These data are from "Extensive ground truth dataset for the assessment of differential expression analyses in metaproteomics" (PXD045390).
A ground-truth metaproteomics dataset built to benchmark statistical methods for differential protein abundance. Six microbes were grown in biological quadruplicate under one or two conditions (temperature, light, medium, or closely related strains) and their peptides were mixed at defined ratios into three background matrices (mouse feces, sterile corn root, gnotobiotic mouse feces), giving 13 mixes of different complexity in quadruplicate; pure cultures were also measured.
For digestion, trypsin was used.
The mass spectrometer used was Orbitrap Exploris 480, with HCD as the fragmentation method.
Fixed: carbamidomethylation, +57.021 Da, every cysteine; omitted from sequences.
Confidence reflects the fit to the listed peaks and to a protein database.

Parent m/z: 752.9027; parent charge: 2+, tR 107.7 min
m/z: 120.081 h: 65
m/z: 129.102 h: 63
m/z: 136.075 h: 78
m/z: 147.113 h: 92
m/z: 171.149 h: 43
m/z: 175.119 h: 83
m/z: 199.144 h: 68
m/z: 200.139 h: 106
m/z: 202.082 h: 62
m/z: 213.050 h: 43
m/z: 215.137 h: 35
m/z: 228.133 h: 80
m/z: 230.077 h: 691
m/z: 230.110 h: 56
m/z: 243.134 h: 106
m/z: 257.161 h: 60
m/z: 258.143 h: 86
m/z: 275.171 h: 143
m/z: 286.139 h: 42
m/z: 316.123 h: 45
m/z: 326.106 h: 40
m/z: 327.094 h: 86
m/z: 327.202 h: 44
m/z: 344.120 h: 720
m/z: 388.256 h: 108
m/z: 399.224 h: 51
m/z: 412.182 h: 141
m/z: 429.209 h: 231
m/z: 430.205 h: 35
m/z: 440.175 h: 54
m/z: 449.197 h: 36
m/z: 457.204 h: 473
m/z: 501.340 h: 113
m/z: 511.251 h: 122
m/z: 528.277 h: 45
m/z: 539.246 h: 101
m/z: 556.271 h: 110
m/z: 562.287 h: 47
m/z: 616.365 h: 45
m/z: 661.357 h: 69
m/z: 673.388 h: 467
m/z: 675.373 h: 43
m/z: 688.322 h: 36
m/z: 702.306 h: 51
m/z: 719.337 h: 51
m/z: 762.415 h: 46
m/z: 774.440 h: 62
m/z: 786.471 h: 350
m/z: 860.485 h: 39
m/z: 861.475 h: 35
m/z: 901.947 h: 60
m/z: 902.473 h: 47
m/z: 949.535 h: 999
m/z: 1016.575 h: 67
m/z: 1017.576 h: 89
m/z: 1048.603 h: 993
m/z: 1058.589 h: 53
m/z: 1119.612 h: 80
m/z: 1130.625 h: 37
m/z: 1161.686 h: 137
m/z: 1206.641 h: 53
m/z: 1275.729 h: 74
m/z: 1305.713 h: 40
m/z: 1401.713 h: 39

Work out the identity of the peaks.
| m/z | ion |
|---|---|
| 147.11 | y1 |
| 275.17 | y2 |
| 388.26 | y3 |
| 501.34 | y4 |
| 616.37 | y5 |
| 673.39 | y6 |
| 786.47 | y7 |
| 949.54 | y8 |
| 1048.60 | y9 |
| 1161.69 | y10 |
| 1275.73 | y11 |
| 230.08 | b2 |
| 344.12 | b3 |
| 457.20 | b4 |
| 556.27 | b5 |
| 719.34 | b6 |
| 129.10 | y1-H2O |
| 257.16 | y2-H2O |
| 258.14 | y2-NH3 |
| 213.05 | b2-NH3 |
| 326.11 | b3-H2O |
| 327.09 | b3-NH3 |
| 440.18 | b4-NH3 |
| 539.25 | b5-NH3 |
| 702.31 | b6-NH3 |
| 202.08 | a2 |
| 316.12 | a3 |
| 429.21 | a4 |
| 528.28 | a5 |
| 200.14 | internal NI-CO |
| 228.13 | internal NI |
| 286.14 | internal IGD |
| 327.20 | internal NIV |
| 399.22 | internal IGDL |
| 136.08 | imm. Y |

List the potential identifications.
NDNIVYIGDLIQK
P(correct): 0.99

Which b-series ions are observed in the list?
b2, b3, b4, b5 and b6.

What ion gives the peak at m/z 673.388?
The peak at m/z 673.388 is y6: the last 6 residues (GDLIQK), charge 1+.

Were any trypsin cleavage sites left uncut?
None present.